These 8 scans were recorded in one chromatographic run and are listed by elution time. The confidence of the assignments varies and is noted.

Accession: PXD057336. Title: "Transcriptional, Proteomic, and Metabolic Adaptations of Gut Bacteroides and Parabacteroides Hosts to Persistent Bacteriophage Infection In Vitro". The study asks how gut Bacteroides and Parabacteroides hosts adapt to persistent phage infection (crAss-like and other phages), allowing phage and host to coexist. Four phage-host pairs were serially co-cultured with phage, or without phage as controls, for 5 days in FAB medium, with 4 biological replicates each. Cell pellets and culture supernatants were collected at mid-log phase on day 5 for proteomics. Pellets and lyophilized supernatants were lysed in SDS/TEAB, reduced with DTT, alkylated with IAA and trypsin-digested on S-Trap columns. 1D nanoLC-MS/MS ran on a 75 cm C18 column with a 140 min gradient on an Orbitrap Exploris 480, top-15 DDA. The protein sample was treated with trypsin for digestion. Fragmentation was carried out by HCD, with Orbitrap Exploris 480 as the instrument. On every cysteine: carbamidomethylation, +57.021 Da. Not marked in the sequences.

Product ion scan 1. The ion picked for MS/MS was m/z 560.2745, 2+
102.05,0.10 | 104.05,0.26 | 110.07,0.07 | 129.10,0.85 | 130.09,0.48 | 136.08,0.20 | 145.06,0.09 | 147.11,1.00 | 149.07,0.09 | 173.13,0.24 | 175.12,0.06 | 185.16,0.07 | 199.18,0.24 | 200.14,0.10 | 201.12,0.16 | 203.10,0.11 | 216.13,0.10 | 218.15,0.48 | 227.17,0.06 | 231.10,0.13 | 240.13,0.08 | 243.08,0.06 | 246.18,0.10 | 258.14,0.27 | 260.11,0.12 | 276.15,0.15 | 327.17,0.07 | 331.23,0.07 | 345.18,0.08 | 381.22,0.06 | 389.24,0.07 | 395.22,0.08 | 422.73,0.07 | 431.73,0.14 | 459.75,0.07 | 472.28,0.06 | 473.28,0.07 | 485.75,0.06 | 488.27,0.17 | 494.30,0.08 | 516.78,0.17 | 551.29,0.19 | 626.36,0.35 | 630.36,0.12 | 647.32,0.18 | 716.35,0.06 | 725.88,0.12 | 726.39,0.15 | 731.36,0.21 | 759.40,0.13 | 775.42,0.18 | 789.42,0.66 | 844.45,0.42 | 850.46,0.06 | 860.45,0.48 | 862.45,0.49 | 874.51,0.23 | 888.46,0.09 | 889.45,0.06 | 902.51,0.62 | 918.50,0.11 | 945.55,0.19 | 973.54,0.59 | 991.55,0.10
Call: MQTEAEIAAR
Estimated confidence: 85%
Runners-up: QMTQDNLAAK (5%)
More than one sequence is compatible with the scan.
Mods: none
Fragment assignments, assuming the first: 860.45 is y8, 104.05 is imm M, 759.40 is y7, 260.11 is b2, 630.36 is y6, 102.05 is imm E, 175.12 is y1, 485.75 is y9-H2O^2, 243.08 is b2-NH3
Probable second peptide in the scan: IRQVEYLAK/2 at m/z 560.33, with 147.11 is y1, 218.15 is y2, 331.23 is y3, 494.30 is y4, 626.36 is b5, 789.42 is b6, 850.46 is y7, 902.51 is b7, 973.54 is b8

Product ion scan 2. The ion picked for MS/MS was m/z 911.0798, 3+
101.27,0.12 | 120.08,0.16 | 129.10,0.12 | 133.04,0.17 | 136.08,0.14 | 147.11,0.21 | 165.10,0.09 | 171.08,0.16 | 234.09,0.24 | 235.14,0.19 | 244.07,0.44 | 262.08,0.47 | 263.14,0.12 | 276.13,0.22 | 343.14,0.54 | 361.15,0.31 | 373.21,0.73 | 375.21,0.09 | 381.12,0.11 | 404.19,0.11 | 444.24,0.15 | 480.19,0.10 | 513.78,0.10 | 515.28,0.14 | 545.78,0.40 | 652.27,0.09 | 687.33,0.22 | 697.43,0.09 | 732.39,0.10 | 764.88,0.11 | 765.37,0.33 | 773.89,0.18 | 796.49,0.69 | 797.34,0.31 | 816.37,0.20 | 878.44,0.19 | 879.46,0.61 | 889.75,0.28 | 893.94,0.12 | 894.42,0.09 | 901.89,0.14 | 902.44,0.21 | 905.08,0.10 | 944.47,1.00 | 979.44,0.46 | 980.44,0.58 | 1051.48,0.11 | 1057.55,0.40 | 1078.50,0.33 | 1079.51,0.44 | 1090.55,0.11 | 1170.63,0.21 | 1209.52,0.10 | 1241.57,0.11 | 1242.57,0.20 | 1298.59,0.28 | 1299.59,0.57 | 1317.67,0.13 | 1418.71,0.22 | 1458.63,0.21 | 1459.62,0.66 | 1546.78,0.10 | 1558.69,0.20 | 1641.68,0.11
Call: YVETHYTEWTDTDPM[+15.9949]KQIGTGDK
Estimated confidence: 60%
Fragment assignments: 545.78 is y10^2, 889.75 is prec-CH4SO^3, 147.11 is y1, 235.14 is a2, 136.08 is imm Y, 129.10 is y1-H2O, 263.14 is b2, 1641.68 is b13, 1051.48 is y18^2, 1090.55 is y10, 513.78 is y10-CH4SO^2, 1209.52 is b9, 905.08 is prec-H2O^3
Probable second peptide in the scan: CTVCGYVYEGDAAPEK/2 at m/z 909.89, with 262.08 is b2, 361.15 is b3, 373.21 is y3, 444.24 is y4, 515.28 is y5, 687.33 is y7, 816.37 is y8, 979.44 is y9, 1078.50 is y10, 1241.57 is y11, 1298.59 is y12, 1458.63 is y13

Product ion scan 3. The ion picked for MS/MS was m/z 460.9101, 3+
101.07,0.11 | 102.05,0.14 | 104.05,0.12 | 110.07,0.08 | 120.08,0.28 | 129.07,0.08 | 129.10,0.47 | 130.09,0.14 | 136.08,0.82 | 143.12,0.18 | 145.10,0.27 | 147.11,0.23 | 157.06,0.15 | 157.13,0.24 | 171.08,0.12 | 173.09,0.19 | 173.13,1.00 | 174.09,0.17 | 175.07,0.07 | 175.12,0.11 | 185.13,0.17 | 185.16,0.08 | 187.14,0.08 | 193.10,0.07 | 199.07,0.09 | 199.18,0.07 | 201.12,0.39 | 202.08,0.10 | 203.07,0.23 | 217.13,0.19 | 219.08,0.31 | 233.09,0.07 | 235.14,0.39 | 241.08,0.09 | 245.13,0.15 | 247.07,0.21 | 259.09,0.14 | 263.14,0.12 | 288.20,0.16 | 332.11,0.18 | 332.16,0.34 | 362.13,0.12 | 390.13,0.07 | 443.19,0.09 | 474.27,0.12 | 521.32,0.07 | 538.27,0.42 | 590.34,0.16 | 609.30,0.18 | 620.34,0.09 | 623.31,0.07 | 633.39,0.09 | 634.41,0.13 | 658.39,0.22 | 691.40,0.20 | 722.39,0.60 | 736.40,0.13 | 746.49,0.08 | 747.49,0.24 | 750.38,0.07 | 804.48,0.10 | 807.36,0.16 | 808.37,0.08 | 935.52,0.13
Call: NSPFMITDVTKK
Estimated confidence: 90%
Mods: none
Fragment assignments: 129.10 is y1-H2O, 120.08 is imm F, 147.11 is y1, 691.40 is y6, 609.30 is b11-NH3^2, 174.09 is a2, 590.34 is y5, 130.09 is y1-NH3, 935.52 is y8, 104.05 is imm M, 804.48 is y7, 202.08 is b2

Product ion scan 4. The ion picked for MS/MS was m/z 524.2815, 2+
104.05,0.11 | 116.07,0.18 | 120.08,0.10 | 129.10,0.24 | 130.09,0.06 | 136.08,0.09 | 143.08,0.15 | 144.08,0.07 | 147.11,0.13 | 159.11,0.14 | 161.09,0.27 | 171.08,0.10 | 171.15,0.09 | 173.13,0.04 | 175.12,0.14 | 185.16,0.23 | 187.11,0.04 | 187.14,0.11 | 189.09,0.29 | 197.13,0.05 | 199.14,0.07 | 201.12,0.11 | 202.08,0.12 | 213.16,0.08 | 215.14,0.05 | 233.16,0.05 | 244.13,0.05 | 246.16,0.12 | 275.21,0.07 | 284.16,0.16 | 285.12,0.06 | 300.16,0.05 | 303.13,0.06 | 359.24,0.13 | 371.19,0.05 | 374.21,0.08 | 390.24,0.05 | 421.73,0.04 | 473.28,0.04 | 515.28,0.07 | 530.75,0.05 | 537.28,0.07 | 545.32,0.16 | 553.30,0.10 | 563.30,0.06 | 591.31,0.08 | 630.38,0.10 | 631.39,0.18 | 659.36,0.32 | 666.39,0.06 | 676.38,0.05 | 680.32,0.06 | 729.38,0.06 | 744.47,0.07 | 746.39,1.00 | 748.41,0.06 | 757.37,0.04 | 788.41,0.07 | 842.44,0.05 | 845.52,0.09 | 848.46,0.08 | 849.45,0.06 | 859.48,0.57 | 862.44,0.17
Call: STLSNWIAR
Estimated confidence: 99%
Mods: none
Fragment assignments: 746.39 is y6, 859.48 is y7, 659.36 is y5, 189.09 is b2, 161.09 is a2, 284.16 is b3-H2O, 545.32 is y4, 175.12 is y1, 359.24 is y3, 246.16 is y2, 202.08 is internal SN, 187.14 is internal TL-CO, 201.12 is internal LS, 171.08 is b2-H2O, 515.28 is prec-H2O^2, 842.44 is y7-NH3, 371.19 is b4-H2O, 215.14 is internal TL, 197.13 is internal TL-H2O, 173.13 is internal LS-CO, 421.73 is y7-NH3^2
Probable second peptide in the scan: SVGEIMSIGR/2 at m/z 524.78, with 187.11 is b2, 244.13 is b3, 563.30 is y5, 676.38 is y6, 862.44 is y8

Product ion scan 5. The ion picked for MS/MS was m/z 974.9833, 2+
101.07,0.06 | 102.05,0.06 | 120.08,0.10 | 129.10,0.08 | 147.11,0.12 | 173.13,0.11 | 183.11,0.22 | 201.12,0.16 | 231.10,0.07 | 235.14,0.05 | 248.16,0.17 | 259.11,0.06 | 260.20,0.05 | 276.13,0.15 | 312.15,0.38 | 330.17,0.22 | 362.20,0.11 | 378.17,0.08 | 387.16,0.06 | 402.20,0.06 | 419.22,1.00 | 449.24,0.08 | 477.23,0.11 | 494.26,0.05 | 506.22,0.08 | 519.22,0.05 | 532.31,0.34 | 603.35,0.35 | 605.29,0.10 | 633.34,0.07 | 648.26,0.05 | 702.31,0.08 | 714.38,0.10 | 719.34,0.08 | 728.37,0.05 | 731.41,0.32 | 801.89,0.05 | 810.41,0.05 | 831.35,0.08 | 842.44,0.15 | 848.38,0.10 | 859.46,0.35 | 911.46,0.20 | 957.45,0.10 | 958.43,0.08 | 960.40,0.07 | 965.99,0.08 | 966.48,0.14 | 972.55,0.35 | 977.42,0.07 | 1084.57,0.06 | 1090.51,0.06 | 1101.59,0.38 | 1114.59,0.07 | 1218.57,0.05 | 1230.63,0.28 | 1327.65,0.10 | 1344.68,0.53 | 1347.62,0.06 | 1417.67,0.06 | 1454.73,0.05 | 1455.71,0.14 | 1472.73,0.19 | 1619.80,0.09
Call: VTEFQNEELQQAIGNTK
Estimated confidence: 99%
Mods: none
Fragment assignments: 419.22 is y4, 1344.68 is y12, 312.15 is b3-H2O, 1101.59 is y10, 603.35 is y6, 859.46 is y8, 972.55 is y9, 532.31 is y5, 731.41 is y7, 1230.63 is y11, 330.17 is b3, 183.11 is b2-H2O, 1472.73 is y13, 248.16 is y2, 201.12 is b2, 842.44 is y8-NH3, 276.13 is internal FQ, 966.48 is prec-NH3^2, 1455.71 is y13-NH3, 147.11 is y1, 477.23 is b4, 362.20 is y3, 173.13 is a2, 848.38 is b7, 714.38 is y7-NH3, 1327.65 is y12-NH3, 120.08 is imm F, 605.29 is b5, 1619.80 is y14, 719.34 is b6, 965.99 is prec-H2O^2, 702.31 is b6-NH3, 831.35 is b7-NH3, 129.10 is y1-H2O, 506.22 is internal TEFQ, 449.24 is a4, 378.17 is internal TEF, 977.42 is b8, 231.10 is internal TE, 960.40 is b8-NH3, 102.05 is imm E, 1084.57 is y10-NH3, 1090.51 is b9, 101.07 is imm Q, 1417.67 is b12, 402.20 is y4-NH3, 1454.73 is y13-H2O, 810.41 is y14^2, 1218.57 is b10, 801.89 is y14-NH3^2, 519.22 is internal EFQN

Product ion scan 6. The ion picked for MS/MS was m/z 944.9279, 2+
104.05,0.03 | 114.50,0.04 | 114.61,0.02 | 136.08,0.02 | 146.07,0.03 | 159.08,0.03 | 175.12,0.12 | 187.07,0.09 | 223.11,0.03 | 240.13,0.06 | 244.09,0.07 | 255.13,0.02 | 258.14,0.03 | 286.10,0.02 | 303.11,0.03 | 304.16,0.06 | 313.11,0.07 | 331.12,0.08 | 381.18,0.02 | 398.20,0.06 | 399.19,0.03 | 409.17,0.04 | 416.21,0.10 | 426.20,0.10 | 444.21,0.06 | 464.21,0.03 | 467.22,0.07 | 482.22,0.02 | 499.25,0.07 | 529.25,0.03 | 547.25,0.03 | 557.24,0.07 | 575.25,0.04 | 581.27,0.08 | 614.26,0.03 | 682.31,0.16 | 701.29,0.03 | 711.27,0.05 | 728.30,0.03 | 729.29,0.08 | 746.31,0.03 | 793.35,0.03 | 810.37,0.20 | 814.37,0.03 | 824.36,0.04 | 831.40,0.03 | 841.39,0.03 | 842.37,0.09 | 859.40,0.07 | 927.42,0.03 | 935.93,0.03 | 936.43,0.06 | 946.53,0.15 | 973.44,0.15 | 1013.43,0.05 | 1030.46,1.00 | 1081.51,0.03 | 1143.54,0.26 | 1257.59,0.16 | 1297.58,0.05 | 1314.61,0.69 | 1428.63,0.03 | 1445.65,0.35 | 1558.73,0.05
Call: GEGSLMGNIGYQTNYER
Estimated confidence: 99%
Mods: none
Fragment assignments: 1030.46 is y8, 1314.61 is y11, 1445.65 is y12, 1143.54 is y9, 810.37 is y6, 682.31 is y5, 1257.59 is y10, 973.44 is y7, 175.12 is y1, 416.21 is a5, 426.20 is b5-H2O, 187.07 is b2, 842.37 is b9-NH3, 729.29 is b8-NH3, 581.27 is y4, 331.12 is b4, 859.40 is b9, 557.24 is b6-H2O, 244.09 is b3, 313.11 is b4-H2O, 467.22 is y3, 304.16 is y2, 240.13 is internal GSL-H2O, 444.21 is b5, 936.43 is prec-H2O^2 13C, 1558.73 is y13, 1013.43 is y8-NH3, 1297.58 is y11-NH3, 575.25 is b6, 547.25 is a6, 728.30 is b8-H2O, 746.31 is b8, 258.14 is internal GSL, 841.39 is b9-H2O, 935.93 is prec-H2O^2, 104.05 is imm M, 159.08 is a2, 614.26 is b7-H2O, 793.35 is y6-NH3, 1428.63 is y12-NH3, 814.37 is y14-H2O^2, 831.40 is a9, 303.11 is internal MGN, 136.08 is imm Y

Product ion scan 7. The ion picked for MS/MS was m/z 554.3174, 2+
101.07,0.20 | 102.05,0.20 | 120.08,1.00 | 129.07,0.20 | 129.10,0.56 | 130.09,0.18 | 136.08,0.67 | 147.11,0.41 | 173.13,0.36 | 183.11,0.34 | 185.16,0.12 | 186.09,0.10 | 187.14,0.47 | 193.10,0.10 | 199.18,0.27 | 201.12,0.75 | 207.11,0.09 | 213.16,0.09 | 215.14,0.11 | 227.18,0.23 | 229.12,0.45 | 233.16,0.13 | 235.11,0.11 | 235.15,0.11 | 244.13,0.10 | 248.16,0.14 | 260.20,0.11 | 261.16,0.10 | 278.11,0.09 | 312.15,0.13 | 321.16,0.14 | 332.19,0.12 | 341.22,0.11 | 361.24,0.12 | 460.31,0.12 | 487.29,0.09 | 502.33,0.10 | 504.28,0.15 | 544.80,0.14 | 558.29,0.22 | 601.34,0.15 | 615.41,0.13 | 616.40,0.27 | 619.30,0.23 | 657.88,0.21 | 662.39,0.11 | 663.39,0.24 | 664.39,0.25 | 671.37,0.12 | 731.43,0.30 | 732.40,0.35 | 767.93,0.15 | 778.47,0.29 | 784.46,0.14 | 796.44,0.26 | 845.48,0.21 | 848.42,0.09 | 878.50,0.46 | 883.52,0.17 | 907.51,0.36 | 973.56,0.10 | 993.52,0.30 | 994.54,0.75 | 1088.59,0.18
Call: LSEYLELIK
Estimated confidence: 99%
Mods: none
Fragment assignments: 201.12 is b2, 994.54 is y8, 136.08 is imm Y, 129.10 is y1-H2O, 147.11 is y1, 907.51 is y7, 173.13 is a2, 183.11 is b2-H2O, 778.47 is y6, 102.05 is imm E, 130.09 is y1-NH3, 615.41 is y5, 312.15 is b3-H2O, 260.20 is y2, 502.33 is y4
Probable second peptide in the scan: AGGYLIDKILDTAGQK/3 at m/z 554.97, with 129.07 is b2, 186.09 is b3, 332.19 is y3, 504.28 is y5, 619.30 is y6, 973.56 is y9, 1088.59 is y10

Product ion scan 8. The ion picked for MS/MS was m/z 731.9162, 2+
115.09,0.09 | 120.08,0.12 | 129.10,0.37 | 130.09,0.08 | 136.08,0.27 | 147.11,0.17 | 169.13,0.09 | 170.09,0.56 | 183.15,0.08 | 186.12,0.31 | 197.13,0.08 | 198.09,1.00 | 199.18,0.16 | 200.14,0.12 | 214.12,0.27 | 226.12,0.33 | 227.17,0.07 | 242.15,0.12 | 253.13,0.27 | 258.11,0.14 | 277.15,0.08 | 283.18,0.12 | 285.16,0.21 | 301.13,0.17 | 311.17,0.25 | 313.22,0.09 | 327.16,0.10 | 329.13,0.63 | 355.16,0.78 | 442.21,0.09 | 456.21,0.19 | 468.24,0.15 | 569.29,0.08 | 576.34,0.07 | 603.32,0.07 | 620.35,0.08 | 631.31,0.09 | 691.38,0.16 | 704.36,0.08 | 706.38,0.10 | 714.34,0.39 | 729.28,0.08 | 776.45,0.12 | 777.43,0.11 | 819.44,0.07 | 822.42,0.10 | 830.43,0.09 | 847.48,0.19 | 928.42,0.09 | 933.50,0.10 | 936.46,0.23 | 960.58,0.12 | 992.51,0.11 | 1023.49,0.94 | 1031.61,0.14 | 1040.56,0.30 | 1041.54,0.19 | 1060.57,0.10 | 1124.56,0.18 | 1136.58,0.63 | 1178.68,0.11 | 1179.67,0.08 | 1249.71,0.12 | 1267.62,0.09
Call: NVAFALASIAGTISK
Estimated confidence: 99%
Mods: none
Fragment assignments: 129.10 is y1-H2O, 186.12 is a2, 214.12 is b2, 285.16 is b3, 847.48 is y9, 147.11 is y1, 1031.61 is y11, 1249.71 is y13, 960.58 is y10, 776.45 is y8, 120.08 is imm F, 1178.68 is y12, 130.09 is y1-NH3, 576.34 is y6